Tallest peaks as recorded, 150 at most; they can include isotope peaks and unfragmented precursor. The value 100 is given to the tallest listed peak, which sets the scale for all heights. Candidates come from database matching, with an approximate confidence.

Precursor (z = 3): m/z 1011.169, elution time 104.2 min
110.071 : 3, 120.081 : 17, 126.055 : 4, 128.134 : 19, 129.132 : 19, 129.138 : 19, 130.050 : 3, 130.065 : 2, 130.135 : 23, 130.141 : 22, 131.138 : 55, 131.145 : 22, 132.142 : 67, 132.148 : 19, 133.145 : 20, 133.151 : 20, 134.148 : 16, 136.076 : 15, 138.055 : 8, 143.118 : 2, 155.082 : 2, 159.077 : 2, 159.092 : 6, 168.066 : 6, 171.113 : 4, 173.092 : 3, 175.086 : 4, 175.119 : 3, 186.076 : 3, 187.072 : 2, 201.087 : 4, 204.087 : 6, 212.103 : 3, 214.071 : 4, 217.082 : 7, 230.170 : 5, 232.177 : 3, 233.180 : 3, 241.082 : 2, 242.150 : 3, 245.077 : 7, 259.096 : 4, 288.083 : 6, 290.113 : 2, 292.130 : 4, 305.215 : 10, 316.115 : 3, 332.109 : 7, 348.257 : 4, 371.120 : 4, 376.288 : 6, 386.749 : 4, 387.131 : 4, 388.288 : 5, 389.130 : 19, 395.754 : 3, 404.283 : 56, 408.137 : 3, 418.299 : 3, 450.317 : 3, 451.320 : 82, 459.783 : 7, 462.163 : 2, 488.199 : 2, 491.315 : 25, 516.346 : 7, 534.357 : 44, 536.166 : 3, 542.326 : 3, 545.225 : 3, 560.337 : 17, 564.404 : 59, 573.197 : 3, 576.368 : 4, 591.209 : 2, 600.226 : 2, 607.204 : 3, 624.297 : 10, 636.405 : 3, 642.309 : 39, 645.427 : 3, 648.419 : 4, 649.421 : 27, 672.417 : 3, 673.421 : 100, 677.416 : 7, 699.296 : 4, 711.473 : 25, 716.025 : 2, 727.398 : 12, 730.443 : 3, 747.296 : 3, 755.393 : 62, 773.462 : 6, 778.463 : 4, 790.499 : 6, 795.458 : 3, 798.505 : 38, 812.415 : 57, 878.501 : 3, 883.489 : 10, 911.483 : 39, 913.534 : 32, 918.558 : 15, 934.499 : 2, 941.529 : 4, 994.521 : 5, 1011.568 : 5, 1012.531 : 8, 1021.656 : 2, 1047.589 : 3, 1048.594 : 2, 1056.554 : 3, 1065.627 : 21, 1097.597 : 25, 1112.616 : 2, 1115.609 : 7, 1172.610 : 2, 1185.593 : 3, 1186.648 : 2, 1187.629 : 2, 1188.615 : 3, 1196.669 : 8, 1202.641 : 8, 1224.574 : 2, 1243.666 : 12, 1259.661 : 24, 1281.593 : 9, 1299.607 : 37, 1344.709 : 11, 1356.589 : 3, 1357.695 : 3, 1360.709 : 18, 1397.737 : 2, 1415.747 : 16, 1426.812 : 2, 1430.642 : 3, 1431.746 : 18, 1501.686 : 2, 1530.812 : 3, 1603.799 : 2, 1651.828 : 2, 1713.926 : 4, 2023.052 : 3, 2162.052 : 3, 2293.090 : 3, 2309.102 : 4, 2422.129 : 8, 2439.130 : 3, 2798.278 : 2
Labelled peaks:
120.081  Imm-F
128.134  reporter ion
129.132  reporter ion
129.138  reporter ion
130.135  reporter ion
130.141  reporter ion
131.138  reporter ion
131.145  reporter ion
132.142  reporter ion
132.148  reporter ion
133.145  reporter ion
133.151  reporter ion
134.148  reporter ion
143.118  int(LG-CO)
155.082  int(AT-H2O)
159.077  int(TG)
159.092  Imm-W
171.113  int(LG)
173.092  int(AT)
217.082  int(TD)
242.150  int(AVA)
288.083  int(DDG)
290.113  int(SW[Oxidation])
305.215  tag ion
332.109  int(TDD)
376.288  a1
389.130  int(TDDG)
404.283  b1
451.320  y1
462.163  int(GSW[Oxidation]D)
491.315  b2
564.404  y2
624.297  b3-H2O
642.309  b3
711.473  y3
727.398  a4
755.393  b4
798.505  y4
812.415  b5
883.489  a6
911.483  b6
913.534  y5
994.521  b7-H2O
1097.597  y6-H2O
1115.609  y6
1202.641  y7
1224.574  b9-H2O
1259.661  y8
1281.593  b10-H2O
1299.607  b10
1360.709  y9
1430.642  b11
1431.746  y10
1501.686  b12
1530.812  y11
Peptide matches:
* [TMTpro]-VSC[Trioxidation]LGVTDDGMAVATGSW[Oxidation]DSFLK[TMTpro], very likely, 90%
Theoretical neutral mass: 3030.4811 Da; Share of listed intensity explained: 66%; Bond coverage: 19 of 22; Measured neutral mass: 3030.485 Da

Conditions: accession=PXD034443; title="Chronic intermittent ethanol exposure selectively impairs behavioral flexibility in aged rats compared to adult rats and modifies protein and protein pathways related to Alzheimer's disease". The analysed material came from Rattus norvegicus. Conditions of this sample: material: hippocampus; time: aged (70 weeks old at start); tmt mix: ethanol gavage and water gavage rats; fraction: 1. Enzymatic digestion was performed using trypsin. Measurements were performed with Q Exactive HF as the instrument.